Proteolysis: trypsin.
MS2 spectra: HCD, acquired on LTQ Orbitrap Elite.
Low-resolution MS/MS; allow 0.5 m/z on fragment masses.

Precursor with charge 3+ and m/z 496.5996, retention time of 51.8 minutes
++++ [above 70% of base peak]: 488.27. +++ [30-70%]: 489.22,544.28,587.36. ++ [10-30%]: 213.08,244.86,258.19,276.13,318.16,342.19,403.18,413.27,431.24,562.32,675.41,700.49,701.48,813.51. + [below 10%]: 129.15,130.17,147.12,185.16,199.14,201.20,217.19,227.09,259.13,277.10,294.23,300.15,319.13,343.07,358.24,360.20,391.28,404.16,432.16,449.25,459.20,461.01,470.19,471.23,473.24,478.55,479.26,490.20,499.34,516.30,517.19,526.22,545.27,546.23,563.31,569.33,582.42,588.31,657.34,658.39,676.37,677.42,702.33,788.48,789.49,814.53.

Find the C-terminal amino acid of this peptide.
Lysine (K)

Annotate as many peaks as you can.
y1 at 147.12, y2 at 276.13, y3 at 391.28, y4 at 488.27, y4^2 at 244.86, y5 at 587.36, y5^2 at 294.23, y6 at 700.49, y7 at 813.51, b3 at 318.16, b4 at 431.24, b5 at 544.28, b6 at 675.41, b7 at 788.48, y1-H2O at 129.15, y2-H2O at 258.19, y5-H2O at 569.33, b2-H2O at 185.16, b3-H2O at 300.15, b4-H2O at 413.27, b6-H2O at 657.34, a5 at 516.30, y6-NH3^2 or y6-H2O^2 at 342.19, b4+i at 432.16, y4+i at 489.22, b5+i at 545.27, y5+i at 588.31, b6+i at 676.37, y6+i at 701.48, b7+i at 789.49, y7+i at 814.53

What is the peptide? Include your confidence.
1. MADIIMILVPDEK, almost certain

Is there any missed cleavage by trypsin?
The peptide contains none.

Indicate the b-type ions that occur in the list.
b3, b4, b5, b6 and b7.